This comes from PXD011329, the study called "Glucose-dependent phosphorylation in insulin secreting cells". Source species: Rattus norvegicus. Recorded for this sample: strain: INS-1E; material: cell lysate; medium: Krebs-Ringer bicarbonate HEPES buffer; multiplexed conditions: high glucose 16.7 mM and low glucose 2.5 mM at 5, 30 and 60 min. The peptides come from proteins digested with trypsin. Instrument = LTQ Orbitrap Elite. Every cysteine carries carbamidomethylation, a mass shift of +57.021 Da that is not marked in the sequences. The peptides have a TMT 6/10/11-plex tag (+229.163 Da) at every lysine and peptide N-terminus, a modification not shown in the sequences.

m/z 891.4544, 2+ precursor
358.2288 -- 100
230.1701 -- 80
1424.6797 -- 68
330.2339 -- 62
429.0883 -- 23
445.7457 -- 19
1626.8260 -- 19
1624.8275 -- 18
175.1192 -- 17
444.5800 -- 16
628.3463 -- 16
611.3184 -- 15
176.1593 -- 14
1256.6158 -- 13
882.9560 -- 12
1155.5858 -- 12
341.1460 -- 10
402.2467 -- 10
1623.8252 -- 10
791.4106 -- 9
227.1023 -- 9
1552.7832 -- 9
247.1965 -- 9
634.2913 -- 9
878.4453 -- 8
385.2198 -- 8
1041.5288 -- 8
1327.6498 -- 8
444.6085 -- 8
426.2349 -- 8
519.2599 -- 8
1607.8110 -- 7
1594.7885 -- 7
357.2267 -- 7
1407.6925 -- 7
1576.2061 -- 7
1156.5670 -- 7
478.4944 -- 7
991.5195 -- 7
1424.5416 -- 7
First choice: QPATNYSYPENIR
Match confidence: 0.99
Calculated mass: 1780.8947 Da; Mass error: -0.3 ppm; Bond coverage: 9 of 12; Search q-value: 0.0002; Protein's organism: Rattus norvegicus; Measured neutral mass: 1780.894 Da; Order not fixed by the main ion series: T4-N5, P9-E10, N11-I12
Ions assigned:
175.1192 y1 +R
402.2467 y3 +NI
628.3463 y5 +PE
791.4106 y6 +Y
878.4453 y7 +S
1041.5288 y8 +Y
1256.6158 y10 +TN
1327.6498 y11 +A
1424.6797 y12 +P
358.2288 b1 +Q
991.5195 b7
1607.8110 b12
385.2198 y3-NH3
611.3184 y5-NH3
1407.6925 y12-NH3
330.2339 a1
882.9560 p-NH3^2
227.1023 PE internal
341.1460 PEN internal
634.2913 PATNYS internal
230.1701 intact tag